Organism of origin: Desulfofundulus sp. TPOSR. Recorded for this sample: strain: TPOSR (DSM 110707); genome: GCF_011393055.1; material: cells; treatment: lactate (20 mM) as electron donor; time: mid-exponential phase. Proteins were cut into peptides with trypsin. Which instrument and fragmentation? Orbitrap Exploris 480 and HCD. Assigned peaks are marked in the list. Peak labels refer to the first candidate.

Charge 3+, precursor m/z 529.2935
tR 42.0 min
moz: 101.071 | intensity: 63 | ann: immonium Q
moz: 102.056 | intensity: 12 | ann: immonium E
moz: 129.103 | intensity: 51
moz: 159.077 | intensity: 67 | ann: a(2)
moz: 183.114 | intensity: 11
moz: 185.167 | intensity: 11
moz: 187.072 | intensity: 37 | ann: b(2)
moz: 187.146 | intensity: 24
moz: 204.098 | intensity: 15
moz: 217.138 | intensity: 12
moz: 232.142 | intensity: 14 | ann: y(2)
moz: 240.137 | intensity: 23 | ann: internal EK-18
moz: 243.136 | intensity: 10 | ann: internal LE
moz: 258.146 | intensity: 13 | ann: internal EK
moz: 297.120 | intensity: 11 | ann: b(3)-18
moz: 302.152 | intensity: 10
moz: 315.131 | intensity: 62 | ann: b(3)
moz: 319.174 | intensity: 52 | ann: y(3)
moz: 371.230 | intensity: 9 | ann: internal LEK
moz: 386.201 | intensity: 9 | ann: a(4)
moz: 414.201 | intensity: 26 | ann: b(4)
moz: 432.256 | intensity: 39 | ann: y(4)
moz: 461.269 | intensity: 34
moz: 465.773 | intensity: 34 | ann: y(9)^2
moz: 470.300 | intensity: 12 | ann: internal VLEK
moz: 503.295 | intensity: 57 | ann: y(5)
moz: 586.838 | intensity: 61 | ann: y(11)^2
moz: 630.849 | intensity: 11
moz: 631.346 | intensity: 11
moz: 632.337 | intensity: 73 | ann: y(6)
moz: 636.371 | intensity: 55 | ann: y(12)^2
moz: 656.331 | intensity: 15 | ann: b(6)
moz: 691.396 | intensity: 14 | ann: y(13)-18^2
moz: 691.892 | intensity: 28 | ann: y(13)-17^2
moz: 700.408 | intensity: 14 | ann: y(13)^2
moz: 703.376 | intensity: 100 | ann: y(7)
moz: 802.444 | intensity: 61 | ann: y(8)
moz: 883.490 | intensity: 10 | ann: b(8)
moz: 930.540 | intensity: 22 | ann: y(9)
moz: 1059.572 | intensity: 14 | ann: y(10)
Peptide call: DAQVLEKVAEALSGR
Chance of being right: 0.99
Also possible: n/a
Molecular formula: C67H116N20O24; Monoisotopic mass: 1584.8471 Da; Precursor error: +7.3 ppm; Backbone bonds with an ion: 12 of 14; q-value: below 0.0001; From protein: Acetyl-CoA decarbonylase/synthase complex subunit delta (GFC01_12455, A0A6N7ISL8); Position in protein: 136-150; Neutral mass: 1584.859 Da; Order taken from the database: D1-A2, G14-R15